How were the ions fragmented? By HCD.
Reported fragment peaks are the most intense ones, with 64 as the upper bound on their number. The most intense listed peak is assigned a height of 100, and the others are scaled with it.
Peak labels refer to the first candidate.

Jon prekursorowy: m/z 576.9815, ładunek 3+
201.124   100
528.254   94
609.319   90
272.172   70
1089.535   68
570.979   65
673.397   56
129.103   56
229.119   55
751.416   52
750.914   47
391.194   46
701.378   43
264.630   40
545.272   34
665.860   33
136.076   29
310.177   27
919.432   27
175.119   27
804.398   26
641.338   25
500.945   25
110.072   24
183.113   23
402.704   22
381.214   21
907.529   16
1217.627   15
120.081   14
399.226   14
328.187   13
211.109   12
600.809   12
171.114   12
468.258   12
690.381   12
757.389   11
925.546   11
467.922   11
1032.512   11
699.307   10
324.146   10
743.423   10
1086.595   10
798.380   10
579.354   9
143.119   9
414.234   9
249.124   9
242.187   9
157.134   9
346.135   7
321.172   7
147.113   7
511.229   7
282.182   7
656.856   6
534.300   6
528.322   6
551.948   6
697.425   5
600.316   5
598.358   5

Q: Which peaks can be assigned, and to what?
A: 175.12 y1 +R; 391.19 y3 +SE; 528.25 y4 +H; 264.63 y4^2+; 641.34 y5 +L; 321.17 y5^2+; 804.40 y6 +Y; 402.70 y6^2+; 919.43 y7 +D; 1032.51 y8 +L; 1089.54 y9 +G; 545.27 y9^2+; 1217.63 y10 +K; 609.32 y10^2+; 665.86 y11^2+ +L; 925.55 b8; 511.23 y4-17; 600.32 y10-18^2+; 600.81 y10-17^2+; 656.86 y11-18^2+; 907.53 b8-18; 570.98 prec-18^3+; 143.12 internal-GL-28; 171.11 internal-GL; 201.12 internal-LD-28; 229.12 internal-LD; 242.19 internal-LK; 414.23 internal-KGLD; 110.07 imm. H; 136.08 imm. Y

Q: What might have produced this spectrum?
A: REILKGLDYLHSER (fairly high, 90%)

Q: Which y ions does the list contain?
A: y1, y3, y4, y5, y6, y7, y8, y9, y10 and y11.

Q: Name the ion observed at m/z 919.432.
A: The peak at m/z 919.432 comes from y7, that is, the last 7 residues (DYLHSER), charge 1+.

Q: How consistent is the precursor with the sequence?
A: Since the calculated m/z is 576.9846, the error works out to -5.3 ppm.